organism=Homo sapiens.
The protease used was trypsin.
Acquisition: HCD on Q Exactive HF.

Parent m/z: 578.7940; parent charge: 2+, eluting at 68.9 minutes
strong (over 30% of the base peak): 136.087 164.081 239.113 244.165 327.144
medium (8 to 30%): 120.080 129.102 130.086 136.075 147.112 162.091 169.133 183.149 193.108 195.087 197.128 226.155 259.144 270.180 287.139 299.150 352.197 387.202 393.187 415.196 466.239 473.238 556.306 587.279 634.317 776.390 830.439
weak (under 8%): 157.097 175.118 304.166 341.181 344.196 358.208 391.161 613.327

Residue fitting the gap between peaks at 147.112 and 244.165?
The gap equals 97.053 and corresponds to proline (P), which has a residue mass of 97.053.

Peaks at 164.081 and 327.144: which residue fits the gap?
The match is tyrosine (Y): gap 163.063, residue mass 163.063.

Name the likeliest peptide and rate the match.
  (+26)-HYPVFENPK	fairly confident

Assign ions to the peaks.
147.112  y1
244.165  y2
358.208  y3
634.317  y5
830.439  y7
164.081  b1
327.144  b2
129.102  y1-H2O
130.086  y1-NH3
226.155  y2-H2O
341.181  y3-NH3
136.087  a1
299.150  a2
169.133  int(PV-CO)
197.128  int(PV)
344.196  int(PVF)
391.161  int(FEN)
473.238  int(PVFE)
587.279  int(PVFEN)
120.080  imm F
136.075  imm Y